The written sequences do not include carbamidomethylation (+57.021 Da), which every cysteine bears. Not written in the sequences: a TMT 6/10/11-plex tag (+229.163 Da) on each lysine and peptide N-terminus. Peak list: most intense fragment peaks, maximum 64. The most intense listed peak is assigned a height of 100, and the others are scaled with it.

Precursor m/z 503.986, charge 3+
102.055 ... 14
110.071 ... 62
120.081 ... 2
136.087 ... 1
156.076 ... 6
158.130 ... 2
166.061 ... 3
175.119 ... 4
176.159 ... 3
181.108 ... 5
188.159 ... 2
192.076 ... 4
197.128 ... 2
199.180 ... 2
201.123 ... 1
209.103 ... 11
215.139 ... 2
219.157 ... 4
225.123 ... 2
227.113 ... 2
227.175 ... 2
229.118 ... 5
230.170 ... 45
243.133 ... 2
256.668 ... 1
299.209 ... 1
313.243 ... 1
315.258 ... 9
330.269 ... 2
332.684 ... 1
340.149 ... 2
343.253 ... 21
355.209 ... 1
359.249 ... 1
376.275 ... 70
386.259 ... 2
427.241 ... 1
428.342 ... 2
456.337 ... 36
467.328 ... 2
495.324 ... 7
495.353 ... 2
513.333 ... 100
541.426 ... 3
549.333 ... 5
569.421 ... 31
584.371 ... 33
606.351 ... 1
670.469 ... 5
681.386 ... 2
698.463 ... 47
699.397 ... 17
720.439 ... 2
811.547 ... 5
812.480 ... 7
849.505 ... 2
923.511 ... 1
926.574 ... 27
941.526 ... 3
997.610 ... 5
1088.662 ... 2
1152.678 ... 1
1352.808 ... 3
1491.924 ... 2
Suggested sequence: ILLELDAHK - confident, 99%
Modified residues: only the fixed ones | Formula: C64[13C]8H122N14[15N]2O18 | Theoretical neutral mass: 1508.9332 Da | Explained intensity: 89% | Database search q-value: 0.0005 | Protein: Adipose-secreted signaling protein (NEMVEDRAFT_v1g245796, A7SK21) | Organism: Nematostella vectensis | Measured neutral mass: 1508.936 Da | Order taken from the database: none
Labelled peaks:
102.055 ... 14 (imm. E)
110.071 ... 62 (imm. H)
120.081 ... 2 (?)
136.087 ... 1 (?)
156.076 ... 6 (?)
158.130 ... 2 (?)
166.061 ... 3 (?)
175.119 ... 4 (?)
176.159 ... 3 (?)
181.108 ... 5 (internal AH-CO)
188.159 ... 2 (?)
192.076 ... 4 (?)
197.128 ... 2 (?)
199.180 ... 2 (internal LL-CO)
201.123 ... 1 (internal LD-CO)
209.103 ... 11 (internal AH)
215.139 ... 2 (internal LE-CO)
219.157 ... 4 (?)
225.123 ... 2 (internal LE-H2O)
227.113 ... 2 (?)
227.175 ... 2 (internal LL)
229.118 ... 5 (internal LD)
230.170 ... 45 (cleaved tag)
243.133 ... 2 (internal LE)
256.668 ... 1 (?)
299.209 ... 1 (?)
313.243 ... 1 (?)
315.258 ... 9 (a1)
330.269 ... 2 (?)
332.684 ... 1 (?)
340.149 ... 2 (?)
343.253 ... 21 (b1)
355.209 ... 1 (?)
359.249 ... 1 (y1-NH3)
376.275 ... 70 (y1)
386.259 ... 2 (?)
427.241 ... 1 (?)
428.342 ... 2 (a2)
456.337 ... 36 (b2)
467.328 ... 2 (?)
495.324 ... 7 (y2-H2O)
495.353 ... 2 (?)
513.333 ... 100 (y2)
541.426 ... 3 (a3)
549.333 ... 5 (?)
569.421 ... 31 (b3)
584.371 ... 33 (y3)
606.351 ... 1 (?)
670.469 ... 5 (a4)
681.386 ... 2 (y4-H2O)
698.463 ... 47 (b4)
699.397 ... 17 (y4)
720.439 ... 2 (?)
811.547 ... 5 (b5)
812.480 ... 7 (y5)
849.505 ... 2 (?)
923.511 ... 1 (y6-H2O)
926.574 ... 27 (b6)
941.526 ... 3 (y6)
997.610 ... 5 (b7)
1088.662 ... 2 (?)
1152.678 ... 1 (?)
1352.808 ... 3 (?)
1491.924 ... 2 (?)

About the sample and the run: Sample: Nematostella vectensis. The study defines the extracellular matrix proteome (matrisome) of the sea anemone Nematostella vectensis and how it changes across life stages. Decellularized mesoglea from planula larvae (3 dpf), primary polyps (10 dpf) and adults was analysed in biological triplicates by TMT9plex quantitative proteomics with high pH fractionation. Sample conditions: material: decellularized mesoglea (extracellular matrix). Digested with trypsin. Data were collected on Q Exactive.